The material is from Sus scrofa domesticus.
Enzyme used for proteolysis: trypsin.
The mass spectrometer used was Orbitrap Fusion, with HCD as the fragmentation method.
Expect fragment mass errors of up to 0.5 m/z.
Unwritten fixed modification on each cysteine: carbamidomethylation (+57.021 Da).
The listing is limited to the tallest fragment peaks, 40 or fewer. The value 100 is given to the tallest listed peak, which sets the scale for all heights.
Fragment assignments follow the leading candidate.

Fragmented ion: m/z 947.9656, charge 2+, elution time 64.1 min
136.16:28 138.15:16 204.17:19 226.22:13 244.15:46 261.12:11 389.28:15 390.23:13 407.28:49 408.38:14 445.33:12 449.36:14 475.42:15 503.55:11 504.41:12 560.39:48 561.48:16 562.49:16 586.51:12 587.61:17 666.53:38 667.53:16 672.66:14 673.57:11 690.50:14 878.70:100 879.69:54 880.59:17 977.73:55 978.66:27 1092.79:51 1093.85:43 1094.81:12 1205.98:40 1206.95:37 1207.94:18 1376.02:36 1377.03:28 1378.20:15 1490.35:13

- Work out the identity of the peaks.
  666.53 = y6; 878.70 = y8 +PD; 977.73 = y9 +V; 1092.79 = y10 +D; 1205.98 = y11 +I; 1376.02 = y13 +GL; 244.15 = b2 +QD; 407.28 = b3 +Y; 690.50 = b6 +LGL; 562.49 = y5-NH3; 226.22 = b2-H2O; 389.28 = b3-H2O; 503.55 = b4-NH3; 560.39 = b5-NH3; 672.66 = b6-H2O; 136.16 = Imm-Y; 408.38 = b3 isotope; 561.48 = b5-NH3 isotope; 667.53 = y6 isotope; 879.69 = y8 isotope; 978.66 = y9 isotope; 1093.85 = y10 isotope; 1206.95 = y11 isotope; 1377.03 = y13 isotope

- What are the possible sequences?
    QDYLGLIDVPDSYSGPR (99%)

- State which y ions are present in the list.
  y6, y8, y9, y10, y11 and y13.